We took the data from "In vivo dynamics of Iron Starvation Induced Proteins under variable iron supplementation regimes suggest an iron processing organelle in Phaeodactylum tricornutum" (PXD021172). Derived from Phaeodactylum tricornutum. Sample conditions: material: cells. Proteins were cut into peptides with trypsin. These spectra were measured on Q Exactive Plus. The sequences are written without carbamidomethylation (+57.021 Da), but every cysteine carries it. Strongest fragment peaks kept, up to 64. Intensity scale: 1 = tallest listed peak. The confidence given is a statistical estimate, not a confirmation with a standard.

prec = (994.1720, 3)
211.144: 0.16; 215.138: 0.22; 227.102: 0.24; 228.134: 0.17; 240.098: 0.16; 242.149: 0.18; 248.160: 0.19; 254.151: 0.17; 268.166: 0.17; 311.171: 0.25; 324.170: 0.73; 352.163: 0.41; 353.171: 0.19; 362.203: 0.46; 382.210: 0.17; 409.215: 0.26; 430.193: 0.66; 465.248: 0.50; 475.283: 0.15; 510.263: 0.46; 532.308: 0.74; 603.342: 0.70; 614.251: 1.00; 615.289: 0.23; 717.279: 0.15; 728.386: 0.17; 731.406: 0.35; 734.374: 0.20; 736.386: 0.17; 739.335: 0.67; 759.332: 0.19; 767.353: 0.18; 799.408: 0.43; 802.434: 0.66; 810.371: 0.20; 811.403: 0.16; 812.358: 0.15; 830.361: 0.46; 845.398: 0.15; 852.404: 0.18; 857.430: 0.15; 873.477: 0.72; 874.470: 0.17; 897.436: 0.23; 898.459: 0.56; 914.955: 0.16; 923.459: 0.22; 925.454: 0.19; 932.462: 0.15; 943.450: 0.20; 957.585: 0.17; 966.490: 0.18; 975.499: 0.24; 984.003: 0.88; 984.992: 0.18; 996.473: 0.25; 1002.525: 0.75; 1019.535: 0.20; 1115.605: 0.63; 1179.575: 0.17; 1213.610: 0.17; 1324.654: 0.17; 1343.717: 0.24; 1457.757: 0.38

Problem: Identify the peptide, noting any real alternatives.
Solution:
1. AAGDDTWILAPGVGAQGGDLLEAAQAGLNTK	0.99

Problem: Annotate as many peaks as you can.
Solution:
| m/z | ion |
|---|---|
| 248.160 | y_2 |
| 362.203 | y_3 |
| 475.283 | y_4 |
| 532.308 | y_5 |
| 603.342 | y_6 |
| 731.406 | y_7 |
| 802.434 | y_8 |
| 873.477 | y_9 |
| 1002.525 | y_10 |
| 1115.605 | y_11 |
| 1343.717 | y_13 |
| 1457.757 | y_15 |
| 857.430 | y_18++ |
| 984.003 | y_21++ |
| 1019.535 | y_22++ |
| 717.279 | b_7 |
| 830.361 | b_8 |
| 943.450 | b_9 |
| 1324.654 | b_14 |
| 898.459 | y_19-NH3++ |
| 975.499 | y_21-NH3++ |
| 812.358 | b_8-H2O |
| 925.454 | b_9-H2O |
| 996.473 | b_10-H2O |
| 228.134 | int. LN |
| 242.149 | int. AGL |
| 254.151 | int. PGV |
| 311.171 | int. PGVG |
| 382.210 | int. PGVGA |
| 510.263 | int. PGVGAQ |